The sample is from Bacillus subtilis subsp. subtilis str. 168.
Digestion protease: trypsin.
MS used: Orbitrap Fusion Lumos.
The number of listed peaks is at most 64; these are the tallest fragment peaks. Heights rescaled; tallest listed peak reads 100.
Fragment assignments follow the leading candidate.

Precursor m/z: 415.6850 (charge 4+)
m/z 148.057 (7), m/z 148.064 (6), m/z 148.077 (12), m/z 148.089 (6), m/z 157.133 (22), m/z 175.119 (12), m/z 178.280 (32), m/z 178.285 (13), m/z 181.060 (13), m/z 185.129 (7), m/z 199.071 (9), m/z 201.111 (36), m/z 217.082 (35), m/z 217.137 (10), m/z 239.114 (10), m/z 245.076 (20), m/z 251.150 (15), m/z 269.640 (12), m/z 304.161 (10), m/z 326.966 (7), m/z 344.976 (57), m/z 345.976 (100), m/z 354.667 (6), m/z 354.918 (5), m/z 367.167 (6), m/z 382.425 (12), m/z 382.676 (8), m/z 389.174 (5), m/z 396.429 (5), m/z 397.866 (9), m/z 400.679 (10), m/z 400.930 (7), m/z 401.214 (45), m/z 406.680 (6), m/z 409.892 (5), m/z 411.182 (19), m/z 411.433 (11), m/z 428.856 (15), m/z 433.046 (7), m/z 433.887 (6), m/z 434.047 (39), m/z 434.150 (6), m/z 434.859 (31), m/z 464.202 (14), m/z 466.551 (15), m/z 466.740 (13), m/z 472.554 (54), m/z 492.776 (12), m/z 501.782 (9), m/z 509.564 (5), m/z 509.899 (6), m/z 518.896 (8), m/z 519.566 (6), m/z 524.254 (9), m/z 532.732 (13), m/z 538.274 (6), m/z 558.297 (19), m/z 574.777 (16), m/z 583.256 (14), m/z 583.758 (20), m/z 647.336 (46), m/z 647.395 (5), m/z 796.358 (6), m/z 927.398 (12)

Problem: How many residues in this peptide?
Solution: Peptide length = 13 residues.

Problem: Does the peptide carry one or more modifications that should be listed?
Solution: None.

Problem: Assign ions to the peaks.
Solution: 175.12 is y1 +R; 304.16 is y2 +E; 401.21 is y3 +P; 201.11 is y3++; 538.27 is y4 +H; 269.64 is y4++; 796.36 is y6 +EE; 927.40 is y7 +M; 464.20 is y7++; 532.73 is y8++ +H; 583.26 is y9++ +T; 389.17 is y9+++; 434.86 is y10+++ +H; 472.55 is y11+++ +L; 354.67 is y11++++; 245.08 is b2 +DE; 367.17 is b6++; 217.08 is a2; 411.18 is prec-H2O++++; 354.92 is y11++++ M+1; 411.43 is prec-H2O++++ M+1; 583.76 is y9++ M+1

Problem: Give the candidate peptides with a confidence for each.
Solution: DELHTHMEEHPER
Assignment confidence: 99%
Close rivals: nothing close